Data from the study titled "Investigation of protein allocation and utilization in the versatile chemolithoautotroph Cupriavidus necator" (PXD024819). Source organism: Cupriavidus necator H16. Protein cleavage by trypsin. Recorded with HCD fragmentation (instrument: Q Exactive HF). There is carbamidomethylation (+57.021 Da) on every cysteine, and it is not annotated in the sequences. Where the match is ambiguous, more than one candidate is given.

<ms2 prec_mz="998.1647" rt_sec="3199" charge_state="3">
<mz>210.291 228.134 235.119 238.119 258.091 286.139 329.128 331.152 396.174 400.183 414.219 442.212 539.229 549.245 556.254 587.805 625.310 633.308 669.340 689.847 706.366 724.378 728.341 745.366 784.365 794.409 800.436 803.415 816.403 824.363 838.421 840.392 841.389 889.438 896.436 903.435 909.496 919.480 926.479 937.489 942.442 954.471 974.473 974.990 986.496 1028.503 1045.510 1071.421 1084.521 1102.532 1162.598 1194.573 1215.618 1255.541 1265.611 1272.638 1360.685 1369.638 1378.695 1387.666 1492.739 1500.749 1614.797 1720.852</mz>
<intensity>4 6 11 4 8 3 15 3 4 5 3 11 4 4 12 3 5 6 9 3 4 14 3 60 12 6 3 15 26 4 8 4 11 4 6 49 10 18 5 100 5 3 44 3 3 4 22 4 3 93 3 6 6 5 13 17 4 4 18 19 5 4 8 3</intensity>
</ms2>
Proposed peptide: HPNYLVGGVPCAINLDGIGAASAPVNMER (confidence 99%)
Calculated monoisotopic mass: 2991.4695 Da
Error: +0.9 ppm
Matched intensity: 88%
Cleavages seen: 19 of 28
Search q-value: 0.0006
Protein's organism: Cupriavidus necator
Observed mass: 2991.472 Da
Order not shown by the fragments: H1-P2, N3-L5, P10-C11, P24-V25, N26-R29
Fragment annotation: {"IN internal": 228.134, "b2": 235.119, "PC internal": 258.091, "LDG internal": 286.139, "PCA internal": 329.128, "b3-H2O": 331.152, "NLDG internal": 400.183, "PCAI internal": 442.212, "y4": 549.245, "PCAIN internal": 556.254, "b5": 625.310, "b12²⁺": 633.308, "PCAINL internal": 669.340, "b13²⁺": 689.847, "b6-H2O": 706.366, "b6": 724.378, "y6-NH3": 728.341, "y6": 745.366, "b15-H2O²⁺": 794.409, "b15²⁺": 803.415, "y7": 816.403, "b8": 838.421, "b17²⁺": 889.438, "y8": 903.435, "a9": 909.496, "b9-H2O": 919.480, "b9": 937.489, "y9": 974.473, "y20²⁺": 1028.503, "y10": 1045.510, "y11-H2O": 1084.521, "y11": 1102.532, "b11": 1194.573, "y12": 1215.618, "b12": 1265.611, "y13": 1272.638, "b13-H2O": 1360.685, "b13": 1378.695, "y14": 1387.666, "b14": 1492.739, "y15": 1500.749, "y16": 1614.797, "b16": 1720.852}